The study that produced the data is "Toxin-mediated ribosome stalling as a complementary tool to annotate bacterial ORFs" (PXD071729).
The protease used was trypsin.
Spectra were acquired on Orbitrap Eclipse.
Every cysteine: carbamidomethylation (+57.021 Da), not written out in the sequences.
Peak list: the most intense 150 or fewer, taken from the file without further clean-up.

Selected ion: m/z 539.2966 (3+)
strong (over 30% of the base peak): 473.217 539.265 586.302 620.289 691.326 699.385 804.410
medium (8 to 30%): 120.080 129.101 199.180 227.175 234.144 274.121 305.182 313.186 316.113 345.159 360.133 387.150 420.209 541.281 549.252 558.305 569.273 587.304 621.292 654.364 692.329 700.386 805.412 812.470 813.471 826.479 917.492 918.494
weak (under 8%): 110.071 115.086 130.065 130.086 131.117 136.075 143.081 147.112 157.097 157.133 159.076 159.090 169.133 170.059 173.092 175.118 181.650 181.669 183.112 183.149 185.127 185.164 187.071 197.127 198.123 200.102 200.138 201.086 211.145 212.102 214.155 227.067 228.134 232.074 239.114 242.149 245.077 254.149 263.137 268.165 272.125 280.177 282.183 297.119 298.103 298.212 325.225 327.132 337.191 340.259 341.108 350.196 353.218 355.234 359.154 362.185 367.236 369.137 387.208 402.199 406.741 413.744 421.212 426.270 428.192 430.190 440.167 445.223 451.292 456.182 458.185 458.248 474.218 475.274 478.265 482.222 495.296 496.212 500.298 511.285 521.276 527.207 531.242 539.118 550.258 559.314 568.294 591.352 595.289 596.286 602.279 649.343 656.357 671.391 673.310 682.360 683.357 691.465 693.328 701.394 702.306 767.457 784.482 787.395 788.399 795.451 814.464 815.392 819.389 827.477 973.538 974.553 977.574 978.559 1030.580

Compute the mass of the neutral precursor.
Neutral mass: 1614.868 Da; formula: (m/z − 1.00728) × 3.

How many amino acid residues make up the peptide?
15 residues in total.

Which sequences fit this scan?
LCAQILLLAAEDASK - 99%

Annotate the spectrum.
internal AA-CO at 115.086 | y1-H2O at 129.101 | y1-NH3 at 130.086 | internal AA at 143.081 | y1 at 147.112 | internal LA-CO at 157.133 | internal AS at 159.076 | internal AE-CO at 173.092 | internal LA at 185.127 | internal DA at 187.071 | internal IL-CO at 199.180 | internal AQ at 200.102 | internal AE at 201.086 | internal QI-CO at 214.155 | internal ED-H2O at 227.067 | internal IL at 227.175 | internal CA at 232.074 | y2 at 234.144 | internal QI at 242.149 | internal ED at 245.077 | internal AAE at 272.125 | b2 at 274.121 | internal AED-H2O at 298.103 | internal LLA at 298.212 | y3 at 305.182 | internal AQI at 313.186 | internal AED at 316.113 | internal ILL at 340.259 | b3 at 345.159 | internal QIL at 355.234 | internal CAQ at 360.133 | internal AAED at 387.150 | y4-H2O at 402.199 | y4 at 420.209 | y4 isotope at 421.212 | internal AQIL at 426.270 | a4 at 445.223 | b4 at 473.217 | b4 isotope at 474.218 | y5-H2O at 531.242 | y5 at 549.252 | y5 isotope at 550.258 | a5 at 558.305 | a5 isotope at 559.314 | b5-H2O at 568.294 | b5-NH3 at 569.273 | b5 at 586.302 | b5 isotope at 587.304 | y6-H2O at 602.279 | y6 at 620.289 | y6 isotope at 621.292 | a6 at 671.391 | y7-H2O at 673.310 | b6-NH3 at 682.360 | y7 at 691.326 | y7 isotope at 692.329 | y7 2nd isotope at 693.328 | b6 at 699.385 | b6 isotope at 700.386 | b6 2nd isotope at 701.394 | y8 at 804.410 | y8 isotope at 805.412 | b7 at 812.470 | b7 isotope at 813.471 | y9 at 917.492 | y9 isotope at 918.494 | y10 at 1030.580

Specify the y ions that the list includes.
y1, y2, y3, y4, y5, y6, y7, y8, y9 and y10.

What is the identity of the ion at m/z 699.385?
That's b6 at m/z 699.385, in other words the first 6 residues (LCAQIL), charge 1+.